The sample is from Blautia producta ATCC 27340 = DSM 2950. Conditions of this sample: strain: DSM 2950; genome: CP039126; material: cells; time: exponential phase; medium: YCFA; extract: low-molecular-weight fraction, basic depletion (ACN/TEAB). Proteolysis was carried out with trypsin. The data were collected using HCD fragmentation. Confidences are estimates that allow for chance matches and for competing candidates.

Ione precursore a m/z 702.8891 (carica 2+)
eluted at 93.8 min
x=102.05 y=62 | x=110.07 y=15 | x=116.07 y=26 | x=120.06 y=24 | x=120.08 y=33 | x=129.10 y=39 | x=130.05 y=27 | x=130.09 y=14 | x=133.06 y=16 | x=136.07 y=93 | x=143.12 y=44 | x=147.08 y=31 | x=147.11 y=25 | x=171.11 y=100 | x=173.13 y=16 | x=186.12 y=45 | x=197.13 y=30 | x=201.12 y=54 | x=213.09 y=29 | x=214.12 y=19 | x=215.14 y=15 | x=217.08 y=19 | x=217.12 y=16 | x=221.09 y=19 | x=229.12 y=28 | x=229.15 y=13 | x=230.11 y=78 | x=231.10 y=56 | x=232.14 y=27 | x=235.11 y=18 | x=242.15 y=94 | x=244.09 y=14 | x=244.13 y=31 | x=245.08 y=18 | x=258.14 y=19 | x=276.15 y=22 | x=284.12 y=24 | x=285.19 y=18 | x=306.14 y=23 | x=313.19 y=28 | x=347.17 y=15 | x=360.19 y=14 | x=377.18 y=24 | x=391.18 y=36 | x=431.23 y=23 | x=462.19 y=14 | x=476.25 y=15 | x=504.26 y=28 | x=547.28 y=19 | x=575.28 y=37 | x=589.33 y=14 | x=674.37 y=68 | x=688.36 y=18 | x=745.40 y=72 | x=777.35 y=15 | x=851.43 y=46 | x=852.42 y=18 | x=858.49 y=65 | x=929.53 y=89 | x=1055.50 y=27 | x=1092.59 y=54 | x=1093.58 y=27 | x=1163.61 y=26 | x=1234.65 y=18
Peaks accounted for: 147.11 (y(1)), 276.15 (y(2)), 391.18 (y(3)), 504.26 (y(4)), 674.37 (y(6)), 745.40 (y(7)), 858.49 (y(8)), 929.53 (y(9)), 1092.59 (y(10)), 1163.61 (y(11)), 1234.65 (y(12)), 171.11 (b(2)), 242.15 (b(3)), 313.19 (b(4)), 476.25 (b(5)), 547.28 (b(6)), 129.10 (y(1)-H2O), 130.09 (y(1)-NH3), 258.14 (y(2)-H2O), 143.12 (a(2)), 285.19 (a(4)), 201.12 (internal ID-CO), 214.12 (internal AAA), 217.08 (internal DE-CO), 229.12 (internal ID), 235.11 (internal AY), 245.08 (internal DE), 306.14 (internal AAY), 377.18 (internal AAAY), 102.05 (imm. E), 136.07 (imm. Y)
First choice: VAAAYAIAGLIDEK 0.99
PTMs: none | Formula: C64H105N15O20 | Calculated monoisotopic mass: 1403.7660 Da | Explained intensity: 59% | Cleavages seen: 11 of 13 | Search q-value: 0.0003 | Source protein: NAD-dependent malic enzyme (GXM18_12955, A0ABX6J8A4) | Species: Blautia producta | Precursor neutral mass: 1403.764 Da | Order not fixed by the main ion series: V1-A2, G9-L10